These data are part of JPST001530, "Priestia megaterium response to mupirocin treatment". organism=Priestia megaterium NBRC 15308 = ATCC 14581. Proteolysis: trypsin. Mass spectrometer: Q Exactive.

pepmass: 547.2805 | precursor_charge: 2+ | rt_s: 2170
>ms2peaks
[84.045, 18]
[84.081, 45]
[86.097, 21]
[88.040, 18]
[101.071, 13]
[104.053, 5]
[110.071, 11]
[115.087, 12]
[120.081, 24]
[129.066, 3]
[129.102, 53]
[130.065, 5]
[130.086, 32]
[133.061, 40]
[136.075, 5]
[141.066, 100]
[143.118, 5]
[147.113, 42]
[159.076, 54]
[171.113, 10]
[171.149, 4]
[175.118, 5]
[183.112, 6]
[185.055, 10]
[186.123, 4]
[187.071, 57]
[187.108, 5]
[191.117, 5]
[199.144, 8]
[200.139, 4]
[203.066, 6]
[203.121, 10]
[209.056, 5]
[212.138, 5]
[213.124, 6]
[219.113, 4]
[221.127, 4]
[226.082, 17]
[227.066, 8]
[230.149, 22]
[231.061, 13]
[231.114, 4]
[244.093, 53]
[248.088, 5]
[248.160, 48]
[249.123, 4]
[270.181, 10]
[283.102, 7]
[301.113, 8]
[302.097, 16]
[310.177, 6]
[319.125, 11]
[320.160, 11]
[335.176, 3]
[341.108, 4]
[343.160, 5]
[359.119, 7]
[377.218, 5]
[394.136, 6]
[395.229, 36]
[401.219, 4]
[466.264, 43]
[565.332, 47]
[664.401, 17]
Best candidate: ADDQVVAFTK (99%)
Modifications: none
Formula: C48H76N12O17
Monoisotopic mass: 1092.5451 Da
Explained intensity: 69%
Cleavages seen: 8 of 9
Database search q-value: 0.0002
Protein: Intracellular protease, PfpI family protein (BG04_2657, A0A0B6AU55)
Residues: 81-90
Taxon: Priestia megaterium
Observed mass: 1092.546 Da
Fragment annotation:
| m/z | ion |
|---|---|
| 84.045 | imm Q-NH3 |
| 84.081 | imm K-NH3 |
| 88.040 | imm D |
| 101.071 | imm Q |
| 120.081 | imm F |
| 129.102 | y1-H2O |
| 130.086 | y1-NH3 |
| 143.118 | int VA-CO |
| 147.113 | y1 |
| 159.076 | a2 |
| 171.113 | int VA |
| 171.149 | int VV-CO |
| 187.071 | b2 |
| 191.117 | int AF-CO |
| 199.144 | int VV |
| 203.066 | int DD-CO |
| 219.113 | int AF |
| 221.127 | int FT-CO |
| 230.149 | y2-H2O |
| 231.061 | int DD |
| 231.114 | int FT-H2O |
| 244.093 | int DQ |
| 248.160 | y2 |
| 249.123 | int FT |
| 270.181 | int VVA |
| 302.097 | b3 |
| 320.160 | int AFT |
| 343.160 | int DQV |
| 359.119 | int DDQ |
| 377.218 | y3-H2O |
| 395.229 | y3 |
| 466.264 | y4 |
| 565.332 | y5 |
| 664.401 | y6 |